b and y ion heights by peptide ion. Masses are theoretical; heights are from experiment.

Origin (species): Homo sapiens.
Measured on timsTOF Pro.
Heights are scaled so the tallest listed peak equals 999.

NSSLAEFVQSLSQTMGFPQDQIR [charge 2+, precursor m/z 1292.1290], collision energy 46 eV
416.2616; I=276 <y(3)>
473.2354; I=246 <b(5)>
531.2885; I=296 <y(4)>
659.3471; I=301 <y(5)>
749.3464; I=377 <b(7)>
756.3999; I=999 <y(6)>
903.4683; I=251 <y(7)>
960.4897; I=442 <y(8)>
976.4734; I=377 <b(9)>
1091.5303; I=417 <y(9)>
1192.5779; I=291 <y(10)>
1263.6216; I=447 <b(12)>
1520.7526; I=281 <y(13)>
1607.7847; I=105 <y(14)>

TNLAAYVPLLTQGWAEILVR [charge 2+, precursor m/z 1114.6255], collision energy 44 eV
634.3195; I=772 <b(6)>
733.3879; I=999 <b(7)>
830.4407; I=435 <b(8)>
943.5247; I=692 <b(9)>
943.5359; I=801 <y(8)>
1157.6565; I=287 <b(11)>
1172.6422; I=969 <y(10)>
1285.7151; I=890 <b(12)>
1495.8632; I=346 <y(13)>

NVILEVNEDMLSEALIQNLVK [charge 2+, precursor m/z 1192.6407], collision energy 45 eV
327.2027; I=921 <b(3)>
359.2653; I=695 <y(3)>
440.2867; I=578 <b(4)>
569.3293; I=304 <b(5)>
601.3668; I=445 <y(5)>
668.3978; I=429 <b(6)>
714.4509; I=999 <y(6)>
898.5720; I=258 <y(8)>
911.4833; I=234 <b(8)>
1026.5103; I=148 <b(9)>
1027.6146; I=445 <y(9)>
1114.6466; I=624 <y(10)>
1227.7307; I=289 <y(11)>
1270.6348; I=195 <b(11)>
1357.6667; I=476 <b(12)>

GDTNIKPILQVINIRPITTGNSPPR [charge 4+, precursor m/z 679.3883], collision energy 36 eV
272.1717; I=371 <y(2)>
369.2245; I=414 <y(3)>
388.1463; I=578 <b(4)>
456.2565; I=535 <y(4)>
501.2303; I=442 <b(5)>
520.2802; I=785 <y(10)²⁺>
570.2994; I=628 <y(5)>
627.3209; I=478 <y(6)>
629.3253; I=307 <b(6)>
654.8727; I=485 <y(12)²⁺>
711.8942; I=892 <y(13)²⁺>
726.3781; I=514 <b(7)>
728.3686; I=143 <y(7)>
768.4363; I=999 <y(14)²⁺>
817.9705; I=250 <y(15)²⁺>
829.4163; I=549 <y(8)>
839.4622; I=892 <b(8)>
881.9998; I=578 <y(16)²⁺>
952.5462; I=492 <b(9)>
1039.5531; I=300 <y(10)>
1043.6102; I=671 <y(19)²⁺>
1044.6124; I=392 <b(19)²⁺>
1073.1232; I=378 <b(20)²⁺>
1080.6047; I=571 <b(10)>
1406.8002; I=64 <b(13)>

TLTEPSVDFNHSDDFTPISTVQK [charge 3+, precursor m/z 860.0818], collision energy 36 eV
445.2293; I=483 <b(4)>
772.4564; I=466 <y(7)>
843.4094; I=491 <b(8)>
868.4179; I=737 <y(15)²⁺>
925.9314; I=804 <y(16)²⁺>
1020.5724; I=787 <y(9)>
1067.5081; I=677 <y(19)²⁺>
1132.0293; I=999 <y(20)²⁺>
1135.5994; I=186 <y(10)>
1182.5531; I=762 <y(21)²⁺>

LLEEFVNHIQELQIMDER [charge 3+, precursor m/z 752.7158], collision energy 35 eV
227.1754; I=465 <b(2)>
356.2180; I=636 <b(3)>
419.1885; I=286 <y(3)>
485.2606; I=547 <b(4)>
491.7533; I=668 <b(8)²⁺>
550.2289; I=516 <y(4)>
632.3290; I=172 <b(5)>
663.3130; I=579 <y(5)>
676.8459; I=782 <b(11)²⁺>
706.3536; I=420 <y(11)²⁺>
733.3879; I=509 <b(12)²⁺>
763.3750; I=585 <y(12)²⁺>
791.3716; I=999 <y(6)>
797.4172; I=140 <b(13)²⁺>
812.9092; I=388 <y(13)²⁺>
886.4434; I=656 <y(14)²⁺>
904.4557; I=509 <y(7)>
950.9647; I=484 <y(15)²⁺>
982.4993; I=719 <b(8)>
1015.4860; I=993 <y(16)²⁺>
1033.4983; I=452 <y(8)>
1072.0281; I=471 <y(17)²⁺>
1161.5569; I=363 <y(9)>

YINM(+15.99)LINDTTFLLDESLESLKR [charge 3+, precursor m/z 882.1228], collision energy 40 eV
277.1547; I=619 <b(2)>
538.2330; I=672 <b(4)>
595.3248; I=999 <y(10)²⁺>
632.3726; I=433 <y(5)>
651.3171; I=743 <b(5)>
651.8668; I=787 <y(11)²⁺>
745.4567; I=840 <y(6)>
832.4887; I=283 <y(7)>
940.9836; I=672 <y(16)²⁺>
961.5313; I=212 <y(8)>
997.5257; I=504 <y(17)²⁺>
1054.0677; I=301 <y(18)²⁺>
1076.5582; I=389 <y(9)>
1184.6068; I=645 <y(20)²⁺>
1189.6423; I=566 <y(10)>
1241.1489; I=168 <y(21)²⁺>
1302.7263; I=345 <y(11)>
1342.6348; I=460 <b(11)>